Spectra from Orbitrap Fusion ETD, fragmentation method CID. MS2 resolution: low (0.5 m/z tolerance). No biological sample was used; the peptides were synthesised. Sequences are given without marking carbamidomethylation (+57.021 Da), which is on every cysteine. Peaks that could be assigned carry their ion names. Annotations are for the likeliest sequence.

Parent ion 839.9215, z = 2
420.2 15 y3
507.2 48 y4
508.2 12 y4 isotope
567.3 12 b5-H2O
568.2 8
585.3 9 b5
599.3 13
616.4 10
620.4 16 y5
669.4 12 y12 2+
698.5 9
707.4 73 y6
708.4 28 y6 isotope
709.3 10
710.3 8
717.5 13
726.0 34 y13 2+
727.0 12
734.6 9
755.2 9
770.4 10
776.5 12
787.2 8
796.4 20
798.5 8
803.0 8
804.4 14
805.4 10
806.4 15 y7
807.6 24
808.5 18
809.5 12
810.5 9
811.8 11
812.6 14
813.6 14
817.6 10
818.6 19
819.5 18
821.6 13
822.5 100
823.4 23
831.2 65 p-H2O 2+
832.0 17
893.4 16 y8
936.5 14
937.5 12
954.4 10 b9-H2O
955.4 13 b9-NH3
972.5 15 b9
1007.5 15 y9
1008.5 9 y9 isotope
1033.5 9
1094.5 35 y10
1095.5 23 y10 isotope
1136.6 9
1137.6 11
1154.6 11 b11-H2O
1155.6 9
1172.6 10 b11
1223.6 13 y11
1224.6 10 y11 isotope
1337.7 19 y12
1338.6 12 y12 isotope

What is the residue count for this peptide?
Peptide length = 15 residues.

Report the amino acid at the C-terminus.
Lysine [K].

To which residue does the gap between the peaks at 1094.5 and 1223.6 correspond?
The gap equals 129.1 and corresponds to glutamate (E), which has a residue mass of 129.0.

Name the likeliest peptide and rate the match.
1) EVINESNSVSLSCIK: confident, 99%

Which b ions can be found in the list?
b5, b9 and b11.

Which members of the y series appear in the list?
y3, y4, y5, y6, y7, y8, y9, y10, y11, y12 and y13.

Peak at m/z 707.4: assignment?
The peak at m/z 707.4 is y6: the last 6 residues (SLSCIK), charge 1+.